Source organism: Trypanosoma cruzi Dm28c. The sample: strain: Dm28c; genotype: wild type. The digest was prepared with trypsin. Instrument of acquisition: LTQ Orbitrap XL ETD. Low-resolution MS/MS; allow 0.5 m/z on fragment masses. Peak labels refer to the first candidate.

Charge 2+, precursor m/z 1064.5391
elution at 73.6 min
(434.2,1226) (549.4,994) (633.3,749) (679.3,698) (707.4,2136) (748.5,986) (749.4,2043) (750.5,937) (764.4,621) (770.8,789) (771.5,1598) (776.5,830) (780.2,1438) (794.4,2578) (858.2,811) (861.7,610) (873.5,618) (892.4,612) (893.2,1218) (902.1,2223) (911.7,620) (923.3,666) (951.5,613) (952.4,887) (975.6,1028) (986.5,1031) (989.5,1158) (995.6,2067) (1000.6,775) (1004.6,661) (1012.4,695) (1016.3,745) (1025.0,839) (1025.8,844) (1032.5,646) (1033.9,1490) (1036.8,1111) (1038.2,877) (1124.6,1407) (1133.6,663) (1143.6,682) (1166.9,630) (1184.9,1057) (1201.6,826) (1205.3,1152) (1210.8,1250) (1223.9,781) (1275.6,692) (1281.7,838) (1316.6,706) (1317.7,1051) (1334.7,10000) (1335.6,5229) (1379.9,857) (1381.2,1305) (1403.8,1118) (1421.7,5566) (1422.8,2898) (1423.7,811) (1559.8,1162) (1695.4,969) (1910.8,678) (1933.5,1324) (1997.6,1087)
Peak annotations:
y4	434.2
y5 +D	549.4
y7 +SL	749.4
y9 +FV	995.6
y10 +E	1124.6
y12 +PL	1334.7
y13 +S	1421.7
y14++ +H	780.2
y16++ +PF	902.1
y17++ +T	952.4
b6	707.4
b7 +S	794.4
b9 +PL	1004.6
b10 +E	1133.6
y12-H2O	1316.6
y12-NH3	1317.7
y13-H2O	1403.8
y14-H2O++	770.8
b7-H2O	776.5
b8-H2O	873.5
b9-H2O	986.5
a6	679.3
y7 isotope	750.5
y12 isotope	1335.6
y13 isotope	1422.8
Proposed sequence: [Gln->pyro-Glu]-QITPFHSPLEFVSLDATSR [0.99]
PTMs: cyclisation to pyroglutamate on the N-terminus; Chemical formula: C97H146N24O30; Theoretical neutral mass: 2127.0637 Da; Explained intensity: 58%; Bond coverage: 10 of 18; Measured neutral mass: 2127.064 Da; Stretches of unproven order: Q1-I2, P4-F5, P8-L9, F11-V12, S13-L14, A16-R19